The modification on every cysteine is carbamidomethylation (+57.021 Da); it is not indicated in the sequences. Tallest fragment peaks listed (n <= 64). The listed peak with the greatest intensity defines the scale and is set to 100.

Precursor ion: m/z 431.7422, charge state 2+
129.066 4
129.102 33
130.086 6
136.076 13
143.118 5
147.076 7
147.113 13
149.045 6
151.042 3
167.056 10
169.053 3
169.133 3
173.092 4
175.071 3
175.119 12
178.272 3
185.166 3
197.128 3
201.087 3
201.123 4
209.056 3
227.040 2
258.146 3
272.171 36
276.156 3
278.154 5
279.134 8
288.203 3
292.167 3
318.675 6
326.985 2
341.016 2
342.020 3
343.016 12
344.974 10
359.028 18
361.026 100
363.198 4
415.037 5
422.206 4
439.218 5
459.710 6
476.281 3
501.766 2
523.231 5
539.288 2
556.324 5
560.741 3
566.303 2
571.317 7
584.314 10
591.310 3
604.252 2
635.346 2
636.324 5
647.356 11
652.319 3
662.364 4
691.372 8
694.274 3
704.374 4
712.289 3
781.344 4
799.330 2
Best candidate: YKALDPR [high, 90%]
Elemental formula: C39H63N11O11
Calculated mass: 861.4709 Da
Bonds covered: 5 of 6
Protein: Transketolase (Tkt, P40142)
Position in protein: 58-64
Taxon: Mus musculus
Measured neutral mass: 861.470 Da
Peak identities: 175.119 [y1], 272.171 [y2], 571.317 [y5], 292.167 [b2], 363.198 [b3], 476.281 [b4], 591.310 [b5], 136.076 [imm(Y)]

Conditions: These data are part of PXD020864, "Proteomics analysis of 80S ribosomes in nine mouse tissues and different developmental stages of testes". The sample comes from Mus musculus. Conditions of this sample: material: kidney; time: adult; extract: 80S ribosome (monosome) proteins. Protease for the digest: trypsin. Run on Orbitrap Fusion Lumos, fragmented with HCD.